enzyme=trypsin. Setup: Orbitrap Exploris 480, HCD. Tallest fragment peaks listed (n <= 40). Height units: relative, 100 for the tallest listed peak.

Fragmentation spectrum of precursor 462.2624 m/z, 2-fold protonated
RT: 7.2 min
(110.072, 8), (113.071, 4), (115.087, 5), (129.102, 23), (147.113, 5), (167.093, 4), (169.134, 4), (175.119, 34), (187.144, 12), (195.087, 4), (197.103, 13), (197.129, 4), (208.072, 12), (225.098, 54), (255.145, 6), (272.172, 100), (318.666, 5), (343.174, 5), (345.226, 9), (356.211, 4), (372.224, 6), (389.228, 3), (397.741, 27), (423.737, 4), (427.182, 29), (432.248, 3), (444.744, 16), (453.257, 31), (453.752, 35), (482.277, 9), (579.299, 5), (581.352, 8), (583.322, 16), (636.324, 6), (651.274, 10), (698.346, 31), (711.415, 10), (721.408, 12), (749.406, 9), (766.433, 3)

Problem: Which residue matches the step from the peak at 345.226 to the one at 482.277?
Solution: The separation is 137.051, consistent with histidine (H) at residue mass 137.059.

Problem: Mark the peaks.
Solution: {"175.12": "y1+", "345.23": "y3+", "482.28": "y4+", "581.35": "y5+", "397.74": "y7++", "343.17": "b3+", "579.30": "b5+", "636.32": "b6+", "318.67": "b6++", "749.41": "b7+", "389.23": "y7-NH3++", "721.41": "a7+", "453.26": "precursor-H2O++", "453.75": "precursor-NH3++", "110.07": "Imm-H"}

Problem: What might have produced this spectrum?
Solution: EGRVHGIR
Assignment confidence: 99%

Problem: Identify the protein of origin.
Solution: Trigger factor (tig, B2UQZ3), residues 406 to 413.

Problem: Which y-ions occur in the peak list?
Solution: y1, y3, y4, y5 and y7.

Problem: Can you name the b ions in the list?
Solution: b3, b5, b6 and b7.